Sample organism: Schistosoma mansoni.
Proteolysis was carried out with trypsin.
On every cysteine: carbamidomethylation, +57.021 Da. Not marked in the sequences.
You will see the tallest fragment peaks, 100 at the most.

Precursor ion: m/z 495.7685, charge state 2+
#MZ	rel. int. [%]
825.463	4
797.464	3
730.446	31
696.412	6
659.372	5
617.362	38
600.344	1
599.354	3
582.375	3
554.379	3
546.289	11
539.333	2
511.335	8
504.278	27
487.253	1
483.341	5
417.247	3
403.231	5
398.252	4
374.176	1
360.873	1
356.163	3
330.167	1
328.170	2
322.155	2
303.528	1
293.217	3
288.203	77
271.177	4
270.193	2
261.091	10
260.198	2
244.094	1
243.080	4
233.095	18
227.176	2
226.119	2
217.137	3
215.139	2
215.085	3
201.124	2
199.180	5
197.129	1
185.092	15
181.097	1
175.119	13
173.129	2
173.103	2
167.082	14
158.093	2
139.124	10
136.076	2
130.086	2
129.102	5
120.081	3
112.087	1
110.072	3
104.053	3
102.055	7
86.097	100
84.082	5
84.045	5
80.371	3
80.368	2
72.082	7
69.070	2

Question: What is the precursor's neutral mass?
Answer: The value is 989.522 Da, the product of (m/z − 1.00728) and 2.

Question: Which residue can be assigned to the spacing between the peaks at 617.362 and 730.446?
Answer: Observed 113.084, residue mass 113.084, matched to leucine or isoleucine (L/I).

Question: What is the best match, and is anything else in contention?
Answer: EMLLTDIR 99%

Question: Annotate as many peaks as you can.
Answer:
  84.045 E-18 immonium
  86.097 L/I immonium
  102.055 a1
  104.053 M immonium
  112.087 R-17 immonium
  158.093 y1-17
  175.119 y1
  197.129 LT-18 internal
  199.180 LL-28 internal
  215.139 LT internal
  227.176 LL internal
  233.095 a2
  243.080 b2-18
  261.091 b2
  271.177 y2-17
  288.203 y2
  330.167 LTD internal
  356.163 b3-18
  374.176 b3
  403.231 y3
  504.278 y4
  599.354 y5-18
  617.362 y5
  730.446 y6
Likely also present: RLQLANEIEEIR, charge 3, m/z 495.28; its peaks: b2 270.193, b3 398.252, y3 417.247, b4 511.335, y4 546.289, b5 582.375, y5 659.372, b6 696.412, b7 825.463